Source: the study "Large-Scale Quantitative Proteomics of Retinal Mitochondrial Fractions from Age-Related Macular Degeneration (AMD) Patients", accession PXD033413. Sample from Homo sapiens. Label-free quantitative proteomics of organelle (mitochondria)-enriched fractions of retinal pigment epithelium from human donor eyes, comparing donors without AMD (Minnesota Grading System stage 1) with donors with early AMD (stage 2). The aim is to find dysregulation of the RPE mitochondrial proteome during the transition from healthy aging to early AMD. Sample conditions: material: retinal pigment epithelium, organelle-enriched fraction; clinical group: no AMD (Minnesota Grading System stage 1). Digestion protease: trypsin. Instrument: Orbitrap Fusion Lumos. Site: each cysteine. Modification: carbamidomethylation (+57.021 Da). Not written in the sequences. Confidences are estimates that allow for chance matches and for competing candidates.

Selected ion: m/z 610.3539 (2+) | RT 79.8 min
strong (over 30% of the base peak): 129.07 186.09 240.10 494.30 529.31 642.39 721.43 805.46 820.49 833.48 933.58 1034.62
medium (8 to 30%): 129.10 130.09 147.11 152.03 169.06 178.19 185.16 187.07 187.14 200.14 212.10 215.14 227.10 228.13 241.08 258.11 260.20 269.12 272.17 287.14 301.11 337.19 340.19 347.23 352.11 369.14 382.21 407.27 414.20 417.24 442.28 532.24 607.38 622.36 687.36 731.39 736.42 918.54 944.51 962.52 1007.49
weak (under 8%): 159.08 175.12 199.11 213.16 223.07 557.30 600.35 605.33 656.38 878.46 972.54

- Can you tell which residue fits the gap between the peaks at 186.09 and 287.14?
  The gap amounts to 101.05; the matching residue is threonine (T) at residue mass 101.05.

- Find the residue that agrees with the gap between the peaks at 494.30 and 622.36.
  Taking the difference yields 128.06, in agreement with glutamine (Q), residue mass 128.06.

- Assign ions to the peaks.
  129.10  y1-H2O+
130.09  y1-NH3+
147.11  y1+
169.06  b2-NH3+
186.09  b2+
269.12  b3-H2O+
287.14  b3+
347.23  y3+
382.21  b4-H2O+
494.30  y4+
605.33  y5-NH3+
622.36  y5+
721.43  y6+
820.49  y7+
933.58  y8+
1034.62  y9+

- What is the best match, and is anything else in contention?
  1. GQTLVVQFTVK - 0.99

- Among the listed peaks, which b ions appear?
  b2 and b3.

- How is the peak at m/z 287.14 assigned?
  The signal at m/z 287.14 corresponds to b3+, namely the first 3 residues (GQT), charge 1+.

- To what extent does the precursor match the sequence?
  m/z (calc) = 610.3559; error = -3.3 ppm.

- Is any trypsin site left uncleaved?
  No site was missed.